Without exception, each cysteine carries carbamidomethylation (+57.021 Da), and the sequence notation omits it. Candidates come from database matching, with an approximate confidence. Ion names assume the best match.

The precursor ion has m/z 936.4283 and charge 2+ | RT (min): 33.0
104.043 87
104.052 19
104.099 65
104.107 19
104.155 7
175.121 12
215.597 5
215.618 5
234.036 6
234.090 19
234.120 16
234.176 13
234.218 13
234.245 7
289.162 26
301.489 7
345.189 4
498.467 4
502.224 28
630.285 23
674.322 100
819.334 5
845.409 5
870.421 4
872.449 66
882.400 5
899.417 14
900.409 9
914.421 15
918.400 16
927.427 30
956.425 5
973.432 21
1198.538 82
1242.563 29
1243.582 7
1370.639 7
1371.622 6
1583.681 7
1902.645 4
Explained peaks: 175.121 -> y1, 289.162 -> y3, 674.322 -> y8, 973.432 -> y11, 1242.563 -> y14, 1370.639 -> y15, 502.224 -> b4, 630.285 -> b5, 899.417 -> b8, 1198.538 -> b11, 1583.681 -> b16, 956.425 -> y11-NH3, 882.400 -> b8-NH3, 345.189 -> a3, 927.427 -> prec-H2O++
Match: SREEQPTAPSDAGGAEGGR (90%)
PTMs: none | Molecular formula: C73H118N26O32 | Share of listed intensity explained: 48% | Protein: Chromosome 1 open reading frame 131 (C1orf131, A0A8V0XYU2) | Residues: 45-63 | Organism: Gallus gallus | Measured neutral mass: 1870.842 Da | Order not fixed by the main ion series: S1-E4, P6-A8, P9-D11, A12-E16

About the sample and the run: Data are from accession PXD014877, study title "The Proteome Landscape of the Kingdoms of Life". Sample details: organism: Gallus gallus; fraction: high-pH fraction 7. Peptides were generated by digestion with trypsin. Fragmentation: HCD; instrument: Q Exactive.